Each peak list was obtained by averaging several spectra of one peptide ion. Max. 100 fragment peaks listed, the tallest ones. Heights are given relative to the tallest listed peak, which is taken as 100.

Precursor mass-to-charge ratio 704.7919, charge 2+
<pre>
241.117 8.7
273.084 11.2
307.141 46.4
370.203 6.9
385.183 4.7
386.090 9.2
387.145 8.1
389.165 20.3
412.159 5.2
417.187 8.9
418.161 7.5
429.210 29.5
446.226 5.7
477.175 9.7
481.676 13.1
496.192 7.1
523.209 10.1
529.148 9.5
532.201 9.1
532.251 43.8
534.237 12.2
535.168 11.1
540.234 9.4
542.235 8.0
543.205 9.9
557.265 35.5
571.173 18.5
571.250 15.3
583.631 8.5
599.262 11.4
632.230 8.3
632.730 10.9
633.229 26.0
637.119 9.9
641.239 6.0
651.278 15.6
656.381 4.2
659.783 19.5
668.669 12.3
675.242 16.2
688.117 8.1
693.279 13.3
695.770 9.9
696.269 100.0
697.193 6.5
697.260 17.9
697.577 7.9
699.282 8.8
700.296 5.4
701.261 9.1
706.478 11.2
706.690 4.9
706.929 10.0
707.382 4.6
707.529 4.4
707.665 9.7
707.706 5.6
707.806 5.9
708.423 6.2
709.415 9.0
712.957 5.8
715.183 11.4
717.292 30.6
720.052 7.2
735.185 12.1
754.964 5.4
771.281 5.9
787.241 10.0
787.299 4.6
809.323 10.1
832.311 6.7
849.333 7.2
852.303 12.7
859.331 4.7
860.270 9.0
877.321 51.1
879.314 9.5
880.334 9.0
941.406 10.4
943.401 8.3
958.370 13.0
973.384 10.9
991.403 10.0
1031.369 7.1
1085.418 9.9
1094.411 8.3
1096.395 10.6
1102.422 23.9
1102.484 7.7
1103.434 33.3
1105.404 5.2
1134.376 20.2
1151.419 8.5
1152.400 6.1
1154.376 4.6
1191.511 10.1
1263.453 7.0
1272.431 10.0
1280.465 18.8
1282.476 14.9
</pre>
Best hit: KEGNQC(cam)C(cam)PQC(cam)K 99%
Modifications: carbamidomethylation on C6, carbamidomethylation on C7 and carbamidomethylation on C10
Molecular formula: C53H89N19O20S3
Theoretical neutral mass: 1407.5693 Da
Explained intensity: 42%
Ions assigned:
- 241.117: b_2-NH3
- 307.141: y_2
- 417.187: y_3-H2O
- 429.210: b_4
- 532.251: y_4
- 540.234: b_5-NH3
- 543.205: b_9-NH3 2+
- 557.265: b_5
- 632.230: y_10-NH3 2+
- 632.730: y_10-NH3 2+ 13C
- 675.242: y_5-NH3
- 695.770: parent-H2O 2+
- 696.269: parent-NH3 2+
- 699.282: b_6-H2O
- 700.296: b_6-H2O 13C
- 717.292: b_6
- 849.333: a_7
- 852.303: y_6
- 877.321: b_7
- 1085.418: b_9-NH3
- 1094.411: y_8
- 1102.422: b_9
- 1151.419: y_9
- 1263.453: y_10-NH3
- 1280.465: y_10

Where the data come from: The sample comes from Zea mays. Fragment ions were generated by CID.